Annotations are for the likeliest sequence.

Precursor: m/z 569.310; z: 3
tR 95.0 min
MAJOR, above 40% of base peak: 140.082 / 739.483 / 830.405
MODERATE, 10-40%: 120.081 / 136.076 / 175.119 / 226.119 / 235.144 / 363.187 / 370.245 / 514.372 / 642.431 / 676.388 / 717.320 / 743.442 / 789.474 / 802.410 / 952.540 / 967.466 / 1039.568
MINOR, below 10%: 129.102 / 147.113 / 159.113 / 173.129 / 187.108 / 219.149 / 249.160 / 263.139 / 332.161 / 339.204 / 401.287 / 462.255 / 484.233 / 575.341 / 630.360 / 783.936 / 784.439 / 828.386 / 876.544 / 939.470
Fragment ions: 175.12 [y1 +R], 401.29 [y3 +II], 514.37 [y4 +I], 642.43 [y5 +Q], 739.48 [y6 +P], 370.25 [y6^2], 876.54 [y7 +H], 783.94 [y13^2], 484.23 [b8^2], 226.12 [internal PQ], 235.14 [internal YV-CO], 263.14 [internal YV], 339.20 [internal PQI], 136.08 [immonium Y], 784.44 [y13^2 isotope]
Ranked matches:
#1 [Acetyl]-PYVEEGLHPQIIIR 90%
Modified residues: acetylation on the N-terminus
Molecular formula: C79H124N20O22
Calculated monoisotopic mass: 1704.9199 Da
Intensity explained: 44%
Organism: Homo sapiens
Observed mass: 1704.908 Da
Residues the ladder does not order: Y2-L7

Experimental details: Taxonomy: Homo sapiens. Recorded for this sample: run type: fraction series; strain: HEK293; material: cells; dose: 250 µg peptide; fraction: 04. The enzyme used for digestion was trypsin. Peptides were fragmented with HCD.